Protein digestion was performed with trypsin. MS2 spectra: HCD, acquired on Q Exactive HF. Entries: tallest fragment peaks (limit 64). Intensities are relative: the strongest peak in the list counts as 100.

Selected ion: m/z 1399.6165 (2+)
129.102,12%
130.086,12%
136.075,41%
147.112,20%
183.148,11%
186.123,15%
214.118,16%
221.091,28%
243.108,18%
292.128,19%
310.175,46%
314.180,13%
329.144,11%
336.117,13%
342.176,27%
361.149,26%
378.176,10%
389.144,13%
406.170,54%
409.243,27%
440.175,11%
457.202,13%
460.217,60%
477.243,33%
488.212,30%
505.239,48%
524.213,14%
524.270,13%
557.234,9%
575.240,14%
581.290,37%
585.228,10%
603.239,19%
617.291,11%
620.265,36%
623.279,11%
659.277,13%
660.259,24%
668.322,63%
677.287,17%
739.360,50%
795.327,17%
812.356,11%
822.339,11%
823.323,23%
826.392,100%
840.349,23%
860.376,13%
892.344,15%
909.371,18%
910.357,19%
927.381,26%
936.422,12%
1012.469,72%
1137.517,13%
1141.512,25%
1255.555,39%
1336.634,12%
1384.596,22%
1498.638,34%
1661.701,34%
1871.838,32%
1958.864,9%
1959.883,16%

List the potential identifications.
YGANVDGYSPIYNENEWSASGDVYK (99%)

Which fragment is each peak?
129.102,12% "y1-H2O"
130.086,12% "y1-NH3"
136.075,41% "immonium Y"
147.112,20% "y1"
183.148,11% "unknown"
186.123,15% "int. NV-CO"
214.118,16% "int. NV"
221.091,28% "b2"
243.108,18% "int. GAN"
292.128,19% "b3"
310.175,46% "y2"
314.180,13% "unknown"
329.144,11% "int. NVD"
336.117,13% "int. DGY"
342.176,27% "int. GANV"
361.149,26% "unknown"
378.176,10% "a4"
389.144,13% "b4-NH3"
406.170,54% "b4"
409.243,27% "y3"
440.175,11% "unknown"
457.202,13% "unknown"
460.217,60% "unknown"
477.243,33% "a5"
488.212,30% "b5-NH3"
505.239,48% "b5"
524.213,14% "unknown"
524.270,13% "y4"
557.234,9% "unknown"
575.240,14% "unknown"
581.290,37% "y5"
585.228,10% "unknown"
603.239,19% "b6-NH3"
617.291,11% "int. PIYNE"
620.265,36% "b6"
623.279,11% "unknown"
659.277,13% "b7-H2O"
660.259,24% "b7-NH3"
668.322,63% "y6"
677.287,17% "b7"
739.360,50% "y7"
795.327,17% "unknown"
812.356,11% "a8"
822.339,11% "b8-H2O"
823.323,23% "b8-NH3"
826.392,100% "y8"
840.349,23% "b8"
860.376,13% "unknown"
892.344,15% "unknown"
909.371,18% "b9-H2O"
910.357,19% "b9-NH3"
927.381,26% "b9"
936.422,12% "y16²⁺"
1012.469,72% "y9"
1137.517,13% "b11"
1141.512,25% "y10"
1255.555,39% "y11"
1336.634,12% "unknown"
1384.596,22% "y12"
1498.638,34% "y13"
1661.701,34% "y14"
1871.838,32% "y16"
1958.864,9% "y17"
1959.883,16% "y17 isotope"